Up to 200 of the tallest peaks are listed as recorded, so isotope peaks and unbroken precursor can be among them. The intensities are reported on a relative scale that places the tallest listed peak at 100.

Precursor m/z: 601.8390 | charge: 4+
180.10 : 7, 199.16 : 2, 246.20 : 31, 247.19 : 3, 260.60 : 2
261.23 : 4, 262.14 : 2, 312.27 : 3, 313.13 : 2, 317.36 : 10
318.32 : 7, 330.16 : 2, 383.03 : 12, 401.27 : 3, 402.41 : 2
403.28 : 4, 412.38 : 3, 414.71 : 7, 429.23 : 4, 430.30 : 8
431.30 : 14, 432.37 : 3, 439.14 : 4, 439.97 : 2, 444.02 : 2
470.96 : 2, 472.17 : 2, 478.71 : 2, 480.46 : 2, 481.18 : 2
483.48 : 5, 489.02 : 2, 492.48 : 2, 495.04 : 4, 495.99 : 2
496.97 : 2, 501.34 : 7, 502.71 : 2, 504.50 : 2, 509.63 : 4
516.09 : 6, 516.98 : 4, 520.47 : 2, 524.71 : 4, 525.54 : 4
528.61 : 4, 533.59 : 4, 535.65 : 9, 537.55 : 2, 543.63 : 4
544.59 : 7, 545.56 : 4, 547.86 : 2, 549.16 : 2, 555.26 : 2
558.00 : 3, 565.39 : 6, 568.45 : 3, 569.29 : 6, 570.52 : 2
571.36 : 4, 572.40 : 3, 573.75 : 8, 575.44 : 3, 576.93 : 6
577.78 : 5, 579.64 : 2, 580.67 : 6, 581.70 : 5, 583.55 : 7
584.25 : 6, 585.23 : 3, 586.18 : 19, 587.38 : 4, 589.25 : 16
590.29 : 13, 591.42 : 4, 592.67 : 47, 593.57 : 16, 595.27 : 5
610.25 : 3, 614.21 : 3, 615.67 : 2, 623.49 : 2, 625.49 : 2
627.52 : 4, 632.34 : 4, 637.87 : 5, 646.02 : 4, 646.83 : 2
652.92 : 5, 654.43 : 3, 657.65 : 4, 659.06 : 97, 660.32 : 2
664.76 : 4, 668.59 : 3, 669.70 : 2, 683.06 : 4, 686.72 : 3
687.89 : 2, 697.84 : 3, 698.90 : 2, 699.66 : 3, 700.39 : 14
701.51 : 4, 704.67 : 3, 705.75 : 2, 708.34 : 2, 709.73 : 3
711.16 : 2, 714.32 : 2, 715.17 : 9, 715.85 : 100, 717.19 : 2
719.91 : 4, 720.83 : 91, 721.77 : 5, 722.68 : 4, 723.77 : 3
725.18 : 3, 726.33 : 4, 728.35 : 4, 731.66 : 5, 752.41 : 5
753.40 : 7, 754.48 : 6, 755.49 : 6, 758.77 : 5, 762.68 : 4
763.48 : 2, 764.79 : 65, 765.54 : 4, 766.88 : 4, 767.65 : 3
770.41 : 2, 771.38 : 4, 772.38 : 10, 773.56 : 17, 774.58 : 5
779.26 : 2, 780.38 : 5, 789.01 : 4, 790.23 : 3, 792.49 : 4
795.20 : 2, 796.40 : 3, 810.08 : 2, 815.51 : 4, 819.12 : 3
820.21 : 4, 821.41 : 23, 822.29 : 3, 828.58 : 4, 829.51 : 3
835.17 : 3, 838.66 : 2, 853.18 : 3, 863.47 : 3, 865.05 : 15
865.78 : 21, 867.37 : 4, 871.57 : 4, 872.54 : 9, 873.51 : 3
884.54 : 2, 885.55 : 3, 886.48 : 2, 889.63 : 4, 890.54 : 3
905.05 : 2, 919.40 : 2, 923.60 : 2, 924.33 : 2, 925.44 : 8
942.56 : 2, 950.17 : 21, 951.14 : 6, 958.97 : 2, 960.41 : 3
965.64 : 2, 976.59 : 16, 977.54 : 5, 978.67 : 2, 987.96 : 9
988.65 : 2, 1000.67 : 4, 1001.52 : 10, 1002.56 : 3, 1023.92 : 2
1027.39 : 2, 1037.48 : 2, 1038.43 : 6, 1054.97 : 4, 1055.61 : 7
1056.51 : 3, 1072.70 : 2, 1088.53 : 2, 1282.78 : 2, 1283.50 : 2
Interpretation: IM[Oxidation]GIPVHISIEEIKKPELDAR
How sure: very strong
Modifications: oxidation on M2 | Share of listed intensity explained: 38% | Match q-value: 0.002 | Neutral mass: 2403.327 Da
Fragment assignments:
* 246.20 = y2
* 700.39 = y6
* 828.58 = y7
* 535.65 = y9++
* 821.41 = y14++
* 987.96 = y17++
* 659.06 = y17+++
* 261.23 = b2
* 431.30 = b4
* 383.03 = b7++
* 586.18 = y5-NH3
* 715.85 = y19+++ or b13-H2O++
* 720.83 = y12++ or b19+++
* 764.79 = y13++ or y20+++
* 432.37 = b4 isotope
* 701.51 = y6 isotope

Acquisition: The study covers Bathymodiolus thermophilus and Bathymodiolus azoricus. Experimental condition: material: gill tissue. Protein digestion was performed with trypsin. The fragment scans are low resolution (about ±0.5 m/z).